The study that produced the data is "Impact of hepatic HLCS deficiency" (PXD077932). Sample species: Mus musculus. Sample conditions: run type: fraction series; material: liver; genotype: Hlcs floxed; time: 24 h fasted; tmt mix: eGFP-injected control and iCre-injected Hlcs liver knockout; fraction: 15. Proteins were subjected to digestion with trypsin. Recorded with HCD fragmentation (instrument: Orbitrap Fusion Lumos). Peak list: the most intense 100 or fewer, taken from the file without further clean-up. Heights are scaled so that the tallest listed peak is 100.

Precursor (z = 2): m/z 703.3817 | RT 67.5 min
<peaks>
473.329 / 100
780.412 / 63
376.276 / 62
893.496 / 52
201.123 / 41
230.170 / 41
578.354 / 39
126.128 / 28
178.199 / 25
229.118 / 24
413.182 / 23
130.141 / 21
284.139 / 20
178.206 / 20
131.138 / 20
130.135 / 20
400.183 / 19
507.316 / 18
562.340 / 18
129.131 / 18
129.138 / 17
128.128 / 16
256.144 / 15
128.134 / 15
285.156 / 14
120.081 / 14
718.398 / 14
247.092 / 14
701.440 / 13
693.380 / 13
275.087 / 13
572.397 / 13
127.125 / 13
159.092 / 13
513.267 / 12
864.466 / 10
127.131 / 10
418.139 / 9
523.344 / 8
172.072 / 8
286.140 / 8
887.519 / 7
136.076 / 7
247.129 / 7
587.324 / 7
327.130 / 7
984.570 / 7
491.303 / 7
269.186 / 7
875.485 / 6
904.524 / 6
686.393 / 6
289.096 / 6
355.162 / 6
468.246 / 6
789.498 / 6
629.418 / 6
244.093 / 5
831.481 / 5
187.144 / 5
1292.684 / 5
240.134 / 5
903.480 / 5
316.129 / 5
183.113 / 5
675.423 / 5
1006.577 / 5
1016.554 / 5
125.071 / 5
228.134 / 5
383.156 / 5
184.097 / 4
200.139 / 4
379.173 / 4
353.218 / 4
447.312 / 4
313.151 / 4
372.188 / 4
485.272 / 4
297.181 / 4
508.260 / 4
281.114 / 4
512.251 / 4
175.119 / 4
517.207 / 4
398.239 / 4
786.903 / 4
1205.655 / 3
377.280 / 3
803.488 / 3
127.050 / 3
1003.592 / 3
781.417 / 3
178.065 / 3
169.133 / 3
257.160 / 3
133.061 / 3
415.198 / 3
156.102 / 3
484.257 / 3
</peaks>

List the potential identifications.
DIGNIISDAMK[+229.1629] (0.99)

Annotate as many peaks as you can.
780.412: y(5)
376.276: y(1)
893.496: y(6)
201.123: a(2)
230.170: cleaved tag
578.354: y(3)
126.128: reporter
229.118: b(2)
130.141: reporter
131.138: reporter
130.135: reporter
400.183: b(4)
507.316: y(2)
129.131: reporter
129.138: reporter
128.128: reporter
128.134: reporter
285.156: int IGN
693.380: y(4)
127.125: reporter
513.267: b(5)
127.131: reporter
286.140: b(3)
875.485: y(6)-H2O
1006.577: y(7)
383.156: b(4)-NH3
372.188: a(4)
485.272: a(5)
398.239: int IGNI
377.280: y(1) iso1
781.417: y(5) iso1

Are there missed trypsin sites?
It has none.

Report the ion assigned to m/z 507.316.
The peak at m/z 507.316 belongs to y(2), i.e. the last 2 residues (MK), charge 1+.